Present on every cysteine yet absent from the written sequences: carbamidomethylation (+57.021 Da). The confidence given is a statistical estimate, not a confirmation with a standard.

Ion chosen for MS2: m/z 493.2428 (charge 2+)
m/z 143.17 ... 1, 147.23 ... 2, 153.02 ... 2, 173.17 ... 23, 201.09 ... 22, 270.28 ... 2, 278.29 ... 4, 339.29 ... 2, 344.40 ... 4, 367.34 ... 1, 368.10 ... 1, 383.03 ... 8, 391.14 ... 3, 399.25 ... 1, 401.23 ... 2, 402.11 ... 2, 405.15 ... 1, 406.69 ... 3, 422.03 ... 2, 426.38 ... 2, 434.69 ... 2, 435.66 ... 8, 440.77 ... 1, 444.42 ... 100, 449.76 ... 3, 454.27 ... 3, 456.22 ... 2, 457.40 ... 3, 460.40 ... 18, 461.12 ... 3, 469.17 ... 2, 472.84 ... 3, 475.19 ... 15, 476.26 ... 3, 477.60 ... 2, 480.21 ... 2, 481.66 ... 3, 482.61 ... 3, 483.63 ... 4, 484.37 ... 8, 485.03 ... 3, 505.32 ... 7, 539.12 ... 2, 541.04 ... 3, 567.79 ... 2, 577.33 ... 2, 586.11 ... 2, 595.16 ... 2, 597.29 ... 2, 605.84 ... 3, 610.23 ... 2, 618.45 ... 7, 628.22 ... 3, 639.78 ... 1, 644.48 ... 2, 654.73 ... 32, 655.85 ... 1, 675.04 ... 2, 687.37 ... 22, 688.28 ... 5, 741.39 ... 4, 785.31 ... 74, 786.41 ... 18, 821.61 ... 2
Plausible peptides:
1) SLS(ph)LNLMK - probable
2) SLS(ph)INLMK - unlikely
Mass alone cannot separate the I and L versions.
PTMs: phosphorylation on S3
Formula: C39H73N10O15PS
Precursor error: -0.5 ppm
Neutral mass: 984.471 Da
Residues whose order the peaks leave open: M7-K8
Fragment assignments (top candidate): a2 173.17 | b2 201.09 | b3-H3PO4 270.28 | y2 278.29 | y3 391.14 | parent-H3PO4++ 444.42 | y7++ 449.76 | parent-H2O++ 484.37 | y4 505.32 | b6-H3PO4 610.23 | y5 618.45 | y6-H3PO4 687.37 | y6-H3PO4 isotope 688.28 | b7-H3PO4 741.39 | y6 785.31 | y6 isotope 786.41

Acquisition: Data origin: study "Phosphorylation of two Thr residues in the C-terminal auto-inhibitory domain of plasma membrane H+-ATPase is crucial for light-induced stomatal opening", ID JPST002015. Species sampled: Arabidopsis thaliana. Experimental condition: material: guard cell protoplasts; extract: phosphopeptides (HAMMOC enrichment). The digestion used trypsin. MS/MS acquired on LTQ Orbitrap. The fragment scans are low resolution (about ±0.5 m/z).